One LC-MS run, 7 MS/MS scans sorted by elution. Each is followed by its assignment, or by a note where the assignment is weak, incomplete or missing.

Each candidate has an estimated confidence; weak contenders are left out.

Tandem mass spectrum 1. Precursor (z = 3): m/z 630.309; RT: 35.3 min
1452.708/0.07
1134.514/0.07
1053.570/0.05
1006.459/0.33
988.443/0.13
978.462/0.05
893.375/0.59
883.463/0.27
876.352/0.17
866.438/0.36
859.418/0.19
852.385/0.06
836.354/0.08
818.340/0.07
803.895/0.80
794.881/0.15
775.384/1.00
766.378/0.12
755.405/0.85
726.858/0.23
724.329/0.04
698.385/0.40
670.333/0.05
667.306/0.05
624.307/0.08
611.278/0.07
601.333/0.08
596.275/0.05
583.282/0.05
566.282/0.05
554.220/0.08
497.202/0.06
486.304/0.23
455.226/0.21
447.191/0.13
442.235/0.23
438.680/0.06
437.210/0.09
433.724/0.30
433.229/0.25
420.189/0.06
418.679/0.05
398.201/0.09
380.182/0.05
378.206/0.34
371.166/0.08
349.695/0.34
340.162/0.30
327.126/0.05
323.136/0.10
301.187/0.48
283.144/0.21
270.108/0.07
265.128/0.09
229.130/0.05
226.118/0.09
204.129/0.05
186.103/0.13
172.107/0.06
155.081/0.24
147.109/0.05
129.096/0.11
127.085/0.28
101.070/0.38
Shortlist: {"GPQGPP[+15.9949]GNDGIQGPDGKPGK": 0.90}
Mods: oxidation on P6
Labelled peaks: 101.070 -> Q immonium | 127.085 -> a2 | 155.081 -> b2 | 226.118 -> internal-PQ | 265.128 -> b3-H2O | 270.108 -> internal-GPD | 301.187 -> y3 | 323.136 -> b4-NH3 | 340.162 -> b4 | 349.695 -> y7++ | 378.206 -> y8++ | 398.201 -> internal-PDGK | 420.189 -> b5-NH3 | 433.229 -> y9-H2O++ | 433.724 -> y9-NH3++ | 437.210 -> b5 | 442.235 -> y9++ | 486.304 -> y5 | 497.202 -> internal-PP[+15.9949]GND | 554.220 -> internal-PP[+15.9949]GNDG | 601.333 -> y6 | 624.307 -> parent-H2O+++ | 670.333 -> y14++ | 698.385 -> y7 | 726.858 -> y15++ | 755.405 -> y8 | 766.378 -> y16-H2O++ | 775.384 -> y16++ | 803.895 -> y17++ | 818.340 -> b9-H2O | 836.354 -> b9 | 859.418 -> y18-NH3++ | 866.438 -> y9-NH3 | 876.352 -> b10-NH3 | 883.463 -> y9 | 893.375 -> b10 | 978.462 -> a11 | 988.443 -> b11-H2O | 1006.459 -> b11 | 1053.570 -> y11 | 1134.514 -> b12 | 1452.708 -> y15

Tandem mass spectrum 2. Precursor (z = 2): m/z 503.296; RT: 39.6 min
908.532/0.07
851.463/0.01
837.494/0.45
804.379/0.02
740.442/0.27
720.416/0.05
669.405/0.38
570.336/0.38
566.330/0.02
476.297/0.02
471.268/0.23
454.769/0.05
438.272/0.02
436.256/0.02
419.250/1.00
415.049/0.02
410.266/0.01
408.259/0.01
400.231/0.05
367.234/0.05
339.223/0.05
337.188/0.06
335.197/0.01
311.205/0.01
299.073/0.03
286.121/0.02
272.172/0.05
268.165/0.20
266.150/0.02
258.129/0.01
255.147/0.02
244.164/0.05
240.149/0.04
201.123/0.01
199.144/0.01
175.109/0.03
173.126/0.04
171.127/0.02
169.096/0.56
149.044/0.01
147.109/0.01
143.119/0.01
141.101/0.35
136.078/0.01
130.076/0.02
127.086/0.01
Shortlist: {"PAPAVVAQPR": 0.99}
Mods: none
Labelled peaks: 141.101 -> a2 | 169.096 -> b2 | 199.144 -> internal-VV | 255.147 -> y2-NH3 | 266.150 -> b3 | 268.165 -> internal-PAV | 272.172 -> y2 | 337.188 -> b4 | 367.234 -> internal-PAVV | 400.231 -> y3 | 408.259 -> a5 | 419.250 -> y8++ | 436.256 -> b5 | 438.272 -> internal-PAVVA | 454.769 -> y9++ | 471.268 -> y4 | 566.330 -> internal-PAVVAQ | 570.336 -> y5 | 669.405 -> y6 | 740.442 -> y7 | 837.494 -> y8 | 908.532 -> y9

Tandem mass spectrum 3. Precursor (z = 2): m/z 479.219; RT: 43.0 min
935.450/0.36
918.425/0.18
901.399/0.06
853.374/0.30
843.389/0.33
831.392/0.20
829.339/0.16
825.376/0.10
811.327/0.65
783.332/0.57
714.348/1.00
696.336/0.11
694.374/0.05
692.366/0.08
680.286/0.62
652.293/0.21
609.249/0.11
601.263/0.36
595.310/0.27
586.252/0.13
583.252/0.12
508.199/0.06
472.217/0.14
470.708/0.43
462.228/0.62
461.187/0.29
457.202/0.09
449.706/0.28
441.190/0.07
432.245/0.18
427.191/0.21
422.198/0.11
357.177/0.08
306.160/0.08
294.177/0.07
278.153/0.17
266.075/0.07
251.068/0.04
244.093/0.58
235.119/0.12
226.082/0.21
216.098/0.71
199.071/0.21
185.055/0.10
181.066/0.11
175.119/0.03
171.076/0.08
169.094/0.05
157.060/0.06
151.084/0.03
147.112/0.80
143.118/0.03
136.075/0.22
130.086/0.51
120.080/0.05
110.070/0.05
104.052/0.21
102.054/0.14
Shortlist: {"NEIETAMK with a sodium ion in place of a proton (+21.982 Da) (unlocalised)": 0.90}
Labelled peaks: 102.054 -> E immonium | 104.052 -> M immonium | 130.086 -> y1-NH3 | 147.112 -> y1 | 216.098 -> a2 | 226.082 -> b2-H2O | 244.093 -> b2 | 278.153 -> y2 | 357.177 -> b3 | 422.198 -> y7++ | 470.708 -> parent-NH3++ | 508.199 -> b4 | 583.252 -> y5-H2O | 601.263 -> y5 | 609.249 -> b5 | 652.293 -> a6 | 680.286 -> b6 | 696.336 -> y6-H2O | 714.348 -> y6 | 783.332 -> a7 | 811.327 -> b7 | 825.376 -> y7-H2O | 843.389 -> y7

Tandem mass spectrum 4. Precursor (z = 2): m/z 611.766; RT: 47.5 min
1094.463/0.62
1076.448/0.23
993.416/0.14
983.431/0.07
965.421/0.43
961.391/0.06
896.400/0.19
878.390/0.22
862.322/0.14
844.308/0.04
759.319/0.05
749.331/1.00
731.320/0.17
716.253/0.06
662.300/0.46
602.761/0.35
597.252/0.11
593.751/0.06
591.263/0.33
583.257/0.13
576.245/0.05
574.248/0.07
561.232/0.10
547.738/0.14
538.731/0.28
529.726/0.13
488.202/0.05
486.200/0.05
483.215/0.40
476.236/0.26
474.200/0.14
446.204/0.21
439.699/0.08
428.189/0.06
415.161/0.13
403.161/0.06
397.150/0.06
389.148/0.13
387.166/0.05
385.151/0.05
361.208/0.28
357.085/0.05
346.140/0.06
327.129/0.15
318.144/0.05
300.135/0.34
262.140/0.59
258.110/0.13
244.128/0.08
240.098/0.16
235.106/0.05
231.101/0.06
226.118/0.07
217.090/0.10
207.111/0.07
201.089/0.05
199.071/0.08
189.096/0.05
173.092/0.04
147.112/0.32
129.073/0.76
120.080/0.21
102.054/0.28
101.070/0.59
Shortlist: {"GAES[-18.0106]FSADDVDK": 0.50, "GAESFS[-18.0106]ADDVDK": 0.30}
The fragments leave the site open.
Labelled peaks under the best match: 101.070 -> a2 | 102.054 -> E immonium | 120.080 -> F immonium | 147.112 -> y1 | 173.092 -> internal-AE-CO | 199.071 -> internal-ES[-18.0106] | 201.089 -> internal-AE | 207.111 -> internal-FS-CO | 235.106 -> internal-FS | 240.098 -> b3-H2O | 244.128 -> y2-H2O | 258.110 -> b3 | 262.140 -> y2 | 327.129 -> b4 | 346.140 -> internal-ES[-18.0106]F | 361.208 -> y3 | 439.699 -> y8-H2O++ | 446.204 -> a5 | 474.200 -> b5 | 476.236 -> y4 | 483.215 -> y9++ | 538.731 -> y10-H2O++ | 547.738 -> y10++ | 561.232 -> b6 | 574.248 -> y11-H2O++ | 583.257 -> y11++ | 591.263 -> y5 | 602.761 -> parent-H2O++ | 662.300 -> y6 | 731.320 -> y7-H2O | 749.331 -> y7 | 844.308 -> b9-H2O | 862.322 -> b9 | 878.390 -> y8-H2O | 896.400 -> y8 | 961.391 -> b10 | 965.421 -> y9 | 1076.448 -> y10-H2O | 1094.463 -> y10

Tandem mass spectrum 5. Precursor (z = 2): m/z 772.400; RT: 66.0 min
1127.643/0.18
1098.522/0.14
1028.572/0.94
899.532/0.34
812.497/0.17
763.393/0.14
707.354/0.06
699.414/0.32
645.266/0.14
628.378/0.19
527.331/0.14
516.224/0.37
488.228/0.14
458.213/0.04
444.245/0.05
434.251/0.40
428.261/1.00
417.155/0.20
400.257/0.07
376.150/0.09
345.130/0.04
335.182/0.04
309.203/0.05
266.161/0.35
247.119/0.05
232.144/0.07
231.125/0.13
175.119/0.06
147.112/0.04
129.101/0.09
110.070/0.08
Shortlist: {"KHC[+47.9847]VESLATVPVGR": 0.90}
Mods: trioxidation on C3
Labelled peaks: 110.070 -> H immonium | 175.119 -> y1 | 266.161 -> b2 | 417.155 -> b3 | 428.261 -> y4 | 488.228 -> a4 | 516.224 -> b4 | 527.331 -> y5 | 628.378 -> y6 | 645.266 -> b5 | 699.414 -> y7 | 763.393 -> parent-H2O++ | 812.497 -> y8 | 899.532 -> y9 | 1028.572 -> y10 | 1098.522 -> b10-H2O | 1127.643 -> y11

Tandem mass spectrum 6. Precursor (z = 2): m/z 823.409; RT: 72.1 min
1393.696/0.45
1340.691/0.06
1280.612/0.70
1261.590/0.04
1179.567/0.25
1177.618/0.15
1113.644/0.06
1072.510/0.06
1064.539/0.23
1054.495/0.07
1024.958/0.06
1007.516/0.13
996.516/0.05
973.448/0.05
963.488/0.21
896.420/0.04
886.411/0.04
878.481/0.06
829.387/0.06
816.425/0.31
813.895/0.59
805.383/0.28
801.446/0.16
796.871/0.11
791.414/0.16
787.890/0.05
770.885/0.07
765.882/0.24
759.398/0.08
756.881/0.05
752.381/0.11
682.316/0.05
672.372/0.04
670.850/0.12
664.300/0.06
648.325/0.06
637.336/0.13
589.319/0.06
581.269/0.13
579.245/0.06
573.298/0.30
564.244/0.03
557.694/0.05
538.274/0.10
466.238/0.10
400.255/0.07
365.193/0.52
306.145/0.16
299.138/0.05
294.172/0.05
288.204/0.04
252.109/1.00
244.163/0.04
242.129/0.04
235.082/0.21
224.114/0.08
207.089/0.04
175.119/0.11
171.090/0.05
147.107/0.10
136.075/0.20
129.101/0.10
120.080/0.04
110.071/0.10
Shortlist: {"NHLTDTFGSVPETAR selected as M+1": 0.90}
Mods: none
Labelled peaks: 110.071 -> H immonium | 120.080 -> F immonium | 175.119 -> y1 | 224.114 -> a2 | 235.082 -> b2-NH3 | 252.109 -> b2 | 306.145 -> internal-TFG | 365.193 -> b3 | 466.238 -> b4 | 564.244 -> b5-NH3 | 573.298 -> y5 | 581.269 -> b5 | 664.300 -> b6-H2O | 672.372 -> y6 | 682.316 -> b6 | 756.881 -> y14-H2O++ | 759.398 -> y7 | 765.882 -> y14++ | 813.895 -> parent-H2O++ | 816.425 -> y8 | 829.387 -> b7 | 886.411 -> b8 | 963.488 -> y9 | 973.448 -> b9 | 1054.495 -> b10-H2O | 1064.539 -> y10 | 1072.510 -> b10 | 1179.567 -> y11 | 1280.612 -> y12 | 1393.696 -> y13

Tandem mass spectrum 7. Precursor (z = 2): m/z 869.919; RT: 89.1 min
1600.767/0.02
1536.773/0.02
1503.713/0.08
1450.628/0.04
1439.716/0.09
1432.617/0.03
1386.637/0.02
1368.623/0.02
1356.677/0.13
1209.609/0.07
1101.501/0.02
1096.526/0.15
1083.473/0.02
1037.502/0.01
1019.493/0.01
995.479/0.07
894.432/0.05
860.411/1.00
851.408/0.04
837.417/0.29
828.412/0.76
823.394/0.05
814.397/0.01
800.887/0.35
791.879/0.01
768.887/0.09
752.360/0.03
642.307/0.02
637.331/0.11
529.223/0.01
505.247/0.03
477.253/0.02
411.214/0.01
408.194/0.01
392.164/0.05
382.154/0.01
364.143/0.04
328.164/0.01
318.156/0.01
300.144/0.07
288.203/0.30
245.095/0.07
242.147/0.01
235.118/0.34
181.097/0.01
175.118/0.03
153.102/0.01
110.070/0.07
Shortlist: {"HPM[+15.9949]FITTAADAYDLR selected as M+1": 0.99}
Mods: oxidation on M3
Labelled peaks: 110.070 -> H immonium | 175.118 -> y1 | 235.118 -> b2 | 245.095 -> internal-PM[+15.9949] | 288.203 -> y2 | 318.156 -> b3-CH4SO | 364.143 -> b3-H2O | 382.154 -> b3 | 392.164 -> internal-PM[+15.9949]F | 408.194 -> internal-M[+15.9949]FI | 505.247 -> internal-PM[+15.9949]FI | 529.223 -> b4 | 637.331 -> y5 | 642.307 -> b5 | 752.360 -> y6 | 768.887 -> y14-CH4SO++ | 791.879 -> y14-H2O++ | 800.887 -> y14++ | 823.394 -> y7 | 837.417 -> parent-CH4SO++ | 860.411 -> parent-H2O++ | 894.432 -> y8 | 995.479 -> y9 | 1037.502 -> b10-CH4SO | 1096.526 -> y10 | 1101.501 -> b10 | 1209.609 -> y11 | 1356.677 -> y12 | 1386.637 -> b13-CH4SO | 1432.617 -> b13-H2O | 1439.716 -> y13-CH4SO | 1450.628 -> b13 | 1503.713 -> y13 | 1536.773 -> y14-CH4SO | 1600.767 -> y14

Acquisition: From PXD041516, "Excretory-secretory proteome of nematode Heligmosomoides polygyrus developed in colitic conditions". organism=Heligmosomoides polygyrus bakeri. Sample details: material: excretory-secretory products; time: L4 stage (6 days post infection). Enzymatic digestion was performed using trypsin. The data come from LTQ Orbitrap Elite.